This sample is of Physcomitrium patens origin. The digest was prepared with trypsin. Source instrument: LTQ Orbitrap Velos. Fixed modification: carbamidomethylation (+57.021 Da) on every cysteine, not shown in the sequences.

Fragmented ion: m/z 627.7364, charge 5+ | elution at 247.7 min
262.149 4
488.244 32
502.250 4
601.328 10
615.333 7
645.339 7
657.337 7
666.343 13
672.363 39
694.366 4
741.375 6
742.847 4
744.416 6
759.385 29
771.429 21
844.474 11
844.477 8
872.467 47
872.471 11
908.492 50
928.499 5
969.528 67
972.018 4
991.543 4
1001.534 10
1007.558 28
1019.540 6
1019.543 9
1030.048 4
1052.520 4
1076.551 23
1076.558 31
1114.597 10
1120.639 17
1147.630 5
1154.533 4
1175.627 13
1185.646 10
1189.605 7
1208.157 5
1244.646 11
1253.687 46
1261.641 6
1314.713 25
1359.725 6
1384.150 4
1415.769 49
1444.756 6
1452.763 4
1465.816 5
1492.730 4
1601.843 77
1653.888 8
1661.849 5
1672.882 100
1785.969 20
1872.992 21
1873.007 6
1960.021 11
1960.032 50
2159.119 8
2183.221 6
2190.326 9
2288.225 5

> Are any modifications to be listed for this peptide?
None to report.

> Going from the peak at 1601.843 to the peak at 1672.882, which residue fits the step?
The step is 71.039; alanine (A) has residue mass 71.037 and matches it.

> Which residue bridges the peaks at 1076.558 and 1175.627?
They sit 99.069 apart, and that matches valine (V) (residue mass 99.068).

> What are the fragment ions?
262.15 -> y2 +SR; 488.24 -> y4 +PE; 601.33 -> y5 +I; 672.36 -> y6 +A; 771.43 -> y7 +V; 908.49 -> y8 +H; 1007.56 -> y9 +V; 1120.64 -> y10 +L; 1314.71 -> y12 +GH; 1415.77 -> y13 +T; 1601.84 -> y14 +W; 1672.88 -> y15 +A; 1785.97 -> y16 +L; 1873.01 -> y17 +S; 1960.03 -> y18 +S; 1030.05 -> y19^2 +V; 502.25 -> b4; 615.33 -> b5 +L; 759.39 -> b7 +SG; 872.47 -> b8 +L; 1019.54 -> b9 +F; 1076.56 -> b10 +G; 1175.63 -> b11 +V; 928.50 -> y17-NH3^2; 741.38 -> b7-H2O; 1001.53 -> b9-H2O; 1244.65 -> b12-H2O; 666.34 -> b13-H2O^2; 1444.76 -> b14-H2O; 844.47 -> a8; 991.54 -> a9; 1147.63 -> a11

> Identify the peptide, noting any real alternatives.
1. LNHHLSGLFGVSSLAWTGHLVHVAIPESR (confidence 99%)